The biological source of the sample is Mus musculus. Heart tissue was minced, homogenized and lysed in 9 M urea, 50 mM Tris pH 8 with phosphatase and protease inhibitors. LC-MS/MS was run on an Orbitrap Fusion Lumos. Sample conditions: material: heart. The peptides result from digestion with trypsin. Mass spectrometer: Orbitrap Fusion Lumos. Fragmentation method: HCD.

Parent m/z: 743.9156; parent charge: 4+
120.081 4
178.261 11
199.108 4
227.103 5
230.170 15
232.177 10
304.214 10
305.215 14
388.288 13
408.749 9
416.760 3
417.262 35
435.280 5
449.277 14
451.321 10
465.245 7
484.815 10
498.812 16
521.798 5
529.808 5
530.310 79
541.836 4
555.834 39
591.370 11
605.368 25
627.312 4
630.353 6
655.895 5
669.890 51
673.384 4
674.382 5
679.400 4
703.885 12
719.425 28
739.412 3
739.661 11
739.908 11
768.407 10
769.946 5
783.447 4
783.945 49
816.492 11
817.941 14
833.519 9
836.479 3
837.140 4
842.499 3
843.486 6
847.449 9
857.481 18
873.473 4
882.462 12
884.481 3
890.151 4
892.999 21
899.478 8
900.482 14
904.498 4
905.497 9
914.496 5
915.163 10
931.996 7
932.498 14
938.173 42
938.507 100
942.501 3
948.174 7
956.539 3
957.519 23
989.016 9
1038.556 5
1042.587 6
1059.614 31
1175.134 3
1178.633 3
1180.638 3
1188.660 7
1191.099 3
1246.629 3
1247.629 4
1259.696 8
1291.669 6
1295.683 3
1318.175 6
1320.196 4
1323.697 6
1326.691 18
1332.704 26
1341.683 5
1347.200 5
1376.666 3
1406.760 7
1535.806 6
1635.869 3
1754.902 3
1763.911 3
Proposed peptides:
1. (+304.21)-C(+57.02)K(+304.21)VNVEVEFAEPEPERK(+304.21), probability 0.99
Precursor mass error: +2.5 ppm
Explained intensity: 59%
From protein: Titin (Ttn, A2ASS6)
Protein positions: 1649-1665
Organism: Mus musculus
Precursor neutral mass: 2971.633 Da
Stretches of unproven order: P12-E13, P14-E15
Fragment ions: 530.310 is y(6)++; 669.890 is b(6)++; 783.945 is b(8)++; 555.834 is b(4)++; 417.262 is y(4)++; 1059.614 is y(6); 719.425 is b(7)++; 605.368 is b(5)++; 957.519 is b(11)++; 892.999 is b(10)++; 857.481 is b(9)++; 498.812 is b(3)++; 305.215 is cleaved tag; 449.277 is b(2)++; 817.941 is y(11)++; 932.498 is y(13)++ 13C; 882.462 is y(12)++; 703.885 is y(9)++; 739.661 is prec-NH3++++; 739.908 is prec-NH3++++ 13C; 816.492 is y(4)-NH3; 451.321 is y(1); 768.407 is y(10)++; 304.214 is y(2)++; 989.016 is y(14)++; 833.519 is y(4); 408.749 is y(4)-NH3++; 1259.696 is y(8); 1188.660 is y(7); 1406.760 is y(9); 931.996 is y(13)++; 465.245 is b(1); 1535.806 is y(10); 1042.587 is y(6)-NH3; 630.353 is y(8)++; 1038.556 is y(15)++; 227.103 is internal-EP; 521.798 is y(6)-NH3++; 199.108 is internal-EP-CO; 120.081 is imm(F); 884.481 is b(10)-NH3++; 739.412 is prec-H2O++++; 1763.911 is y(12)